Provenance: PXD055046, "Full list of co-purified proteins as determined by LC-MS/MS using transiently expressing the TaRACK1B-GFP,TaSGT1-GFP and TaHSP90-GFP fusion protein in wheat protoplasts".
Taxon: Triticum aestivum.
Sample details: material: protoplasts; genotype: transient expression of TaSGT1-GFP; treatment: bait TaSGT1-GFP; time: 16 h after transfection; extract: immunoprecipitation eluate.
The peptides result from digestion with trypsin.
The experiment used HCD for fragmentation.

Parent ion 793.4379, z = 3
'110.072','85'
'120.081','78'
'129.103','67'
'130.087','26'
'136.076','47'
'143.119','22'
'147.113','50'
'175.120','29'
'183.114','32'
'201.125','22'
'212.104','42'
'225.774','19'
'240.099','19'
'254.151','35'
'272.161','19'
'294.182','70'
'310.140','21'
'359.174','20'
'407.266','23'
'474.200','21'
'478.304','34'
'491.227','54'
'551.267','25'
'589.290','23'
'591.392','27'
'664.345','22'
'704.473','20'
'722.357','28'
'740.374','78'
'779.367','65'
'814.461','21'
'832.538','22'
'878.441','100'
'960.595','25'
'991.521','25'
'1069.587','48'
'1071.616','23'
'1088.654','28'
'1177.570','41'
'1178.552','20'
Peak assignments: 147.113 -> y1 +K | 294.182 -> y2 +F | 407.266 -> y3 +I | 478.304 -> y4 +A | 591.392 -> y5 +L | 704.473 -> y6 +I | 832.538 -> y7 +Q | 960.595 -> y8 +Q | 1088.654 -> y9 +Q | 740.374 -> b6 | 1177.570 -> b11 | 589.290 -> b11^2 | 129.103 -> y1-H2O | 130.087 -> y1-NH3 | 1071.616 -> y9-NH3 | 310.140 -> internal PPD | 110.072 -> imm(H) | 120.081 -> imm(F)
First choice: ILM(ox)HTQPPDAGLQQQILAIFK
Probability correct: 0.99
Modified residues: oxidation on M3; Molecular formula: C108H176N28O30S; Calculated monoisotopic mass: 2377.2828 Da; Precursor mass error: +3.8 ppm; Intensity explained: 50%; Backbone bonds with an ion: 11 of 20; Order not fixed by the main ion series: I1-Q6, P7-G11